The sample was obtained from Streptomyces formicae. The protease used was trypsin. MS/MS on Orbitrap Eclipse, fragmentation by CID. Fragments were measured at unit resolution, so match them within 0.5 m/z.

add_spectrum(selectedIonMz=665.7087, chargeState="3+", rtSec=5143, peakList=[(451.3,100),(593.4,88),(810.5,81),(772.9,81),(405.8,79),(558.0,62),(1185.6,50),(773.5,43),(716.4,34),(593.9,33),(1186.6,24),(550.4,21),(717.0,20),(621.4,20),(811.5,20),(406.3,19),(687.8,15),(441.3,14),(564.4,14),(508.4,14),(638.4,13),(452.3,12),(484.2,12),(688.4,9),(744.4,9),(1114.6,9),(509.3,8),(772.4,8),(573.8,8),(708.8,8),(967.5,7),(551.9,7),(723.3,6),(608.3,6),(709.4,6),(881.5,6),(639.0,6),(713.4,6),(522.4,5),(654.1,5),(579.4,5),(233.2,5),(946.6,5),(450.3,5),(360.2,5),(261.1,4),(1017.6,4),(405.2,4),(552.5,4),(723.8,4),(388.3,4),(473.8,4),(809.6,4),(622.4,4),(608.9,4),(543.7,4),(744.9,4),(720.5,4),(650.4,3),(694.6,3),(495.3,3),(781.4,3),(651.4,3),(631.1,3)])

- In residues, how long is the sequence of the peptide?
  The peptide has 12 residues.

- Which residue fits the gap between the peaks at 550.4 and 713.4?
  The spacing comes out at 163.0. That corresponds to tyrosine (Y), residue mass 163.1.

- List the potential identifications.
  #1 (tmtpro)-EYLAEGFAPYVK(tmtpro) (confident, 99%)

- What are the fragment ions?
  405.8,y4++
406.3,a1
441.3,y5++
451.3,y1
452.3,y1 iso1
484.2,b6++
550.4,y2
558.0,b7++
579.4,b2-H2O
593.4,b8++
713.4,y3
723.3,b10++
772.9,b11++
810.5,y4
811.5,y4 iso1
881.5,y5
967.5,b6
1114.6,b7
1185.6,b8
1186.6,b8 iso1